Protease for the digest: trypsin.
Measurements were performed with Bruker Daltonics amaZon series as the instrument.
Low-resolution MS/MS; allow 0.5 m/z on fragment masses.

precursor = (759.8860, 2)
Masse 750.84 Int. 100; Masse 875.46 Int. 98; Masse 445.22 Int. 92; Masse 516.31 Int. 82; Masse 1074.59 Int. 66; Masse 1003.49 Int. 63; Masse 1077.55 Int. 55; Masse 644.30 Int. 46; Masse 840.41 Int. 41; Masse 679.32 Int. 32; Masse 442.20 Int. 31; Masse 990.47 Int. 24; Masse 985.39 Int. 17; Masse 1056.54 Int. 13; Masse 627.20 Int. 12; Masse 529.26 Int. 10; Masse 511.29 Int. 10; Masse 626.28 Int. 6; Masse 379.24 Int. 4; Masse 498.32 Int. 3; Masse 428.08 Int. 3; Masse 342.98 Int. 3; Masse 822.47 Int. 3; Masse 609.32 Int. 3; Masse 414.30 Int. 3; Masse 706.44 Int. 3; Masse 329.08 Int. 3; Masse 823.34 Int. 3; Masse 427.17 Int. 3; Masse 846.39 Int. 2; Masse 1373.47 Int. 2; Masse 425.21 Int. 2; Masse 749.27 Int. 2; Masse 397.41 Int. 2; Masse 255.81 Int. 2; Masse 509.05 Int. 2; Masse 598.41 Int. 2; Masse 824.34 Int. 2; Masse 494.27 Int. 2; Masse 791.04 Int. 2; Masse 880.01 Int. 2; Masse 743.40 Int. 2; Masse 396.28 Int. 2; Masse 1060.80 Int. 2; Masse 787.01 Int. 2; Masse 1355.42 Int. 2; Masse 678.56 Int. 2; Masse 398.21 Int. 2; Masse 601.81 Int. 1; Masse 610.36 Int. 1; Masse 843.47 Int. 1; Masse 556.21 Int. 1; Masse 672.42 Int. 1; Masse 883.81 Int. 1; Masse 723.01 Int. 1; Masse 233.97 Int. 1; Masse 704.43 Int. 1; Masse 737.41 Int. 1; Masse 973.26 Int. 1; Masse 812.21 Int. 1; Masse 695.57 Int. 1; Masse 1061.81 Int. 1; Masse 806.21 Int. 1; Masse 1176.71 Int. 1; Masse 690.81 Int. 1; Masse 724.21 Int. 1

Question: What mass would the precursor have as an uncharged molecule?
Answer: A neutral mass of 1517.757 Da follows from (m/z − 1.00728) × 2.

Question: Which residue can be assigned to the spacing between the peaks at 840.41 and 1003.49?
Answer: Taking the difference yields 163.08, in agreement with tyrosine (Y), residue mass 163.06.

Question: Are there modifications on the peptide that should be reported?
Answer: Modifications to report: none.

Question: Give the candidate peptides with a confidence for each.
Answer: IDNVSDPVYAPNSK [almost certain, 99%]

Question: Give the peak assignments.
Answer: y4 445.22, y5 516.31, y6 679.32, y8 875.46, y9 990.47, y10 1077.55, b4 442.20, b5 529.26, b6 644.30, b8 840.41, b9 1003.49, b10 1074.59, y4-H2O 427.17, y4-NH3 428.08, y5-H2O 498.32, b4-NH3 425.21, b5-H2O 511.29, b6-H2O 626.28, b6-NH3 627.20, b8-H2O 822.47, b9-H2O 985.39, b10-H2O 1056.54, a4 414.30, prec-H2O++ 750.84

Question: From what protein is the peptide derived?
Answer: catalase (dsmv_2259, S7V3N6), residues 374 to 387.